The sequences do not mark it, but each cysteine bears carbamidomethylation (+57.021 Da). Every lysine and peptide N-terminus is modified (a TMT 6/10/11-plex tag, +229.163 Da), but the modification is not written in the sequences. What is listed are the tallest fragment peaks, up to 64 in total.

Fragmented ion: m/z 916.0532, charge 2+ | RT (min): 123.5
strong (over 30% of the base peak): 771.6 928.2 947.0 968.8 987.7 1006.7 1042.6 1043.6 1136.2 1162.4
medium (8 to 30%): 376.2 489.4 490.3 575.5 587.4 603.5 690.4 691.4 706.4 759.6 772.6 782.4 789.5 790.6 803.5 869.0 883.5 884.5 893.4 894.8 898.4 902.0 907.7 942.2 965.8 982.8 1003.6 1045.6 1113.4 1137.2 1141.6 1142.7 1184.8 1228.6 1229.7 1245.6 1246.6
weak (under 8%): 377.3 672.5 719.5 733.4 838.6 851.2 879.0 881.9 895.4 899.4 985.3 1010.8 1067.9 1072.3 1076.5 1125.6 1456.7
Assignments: {"y1": 376.2, "y2": 489.4, "y7": 1042.6, "y8": 1141.6, "y9": 1228.6, "b2": 490.3, "b3": 603.5, "b4": 690.4, "b5": 789.5, "b7": 987.7, "b9": 1245.6, "b4-H2O": 672.5, "b5-H2O": 771.6, "a3": 575.5, "b5-H2O M+1": 772.6}
Candidate: LFLSVPTEEPLK (very strong, 99%)
Elemental formula: C81[13C]8H145N15[15N]2O23 | Calculated mass: 1830.0908 Da | Precursor error: +0.6 ppm | Matched intensity: 29% | Bonds covered: 8 of 11 | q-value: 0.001 | Species: Homo sapiens | Observed mass: 1830.092 Da | Order taken from the database: L1-F2, P6-T7

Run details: This sample is of Homo sapiens origin. Experimental condition: fraction: 2. Protease used: trypsin. Instrument used: Orbitrap Fusion Lumos. Fragmentation used: CID. Fragment m/z values are accurate only to about 0.5.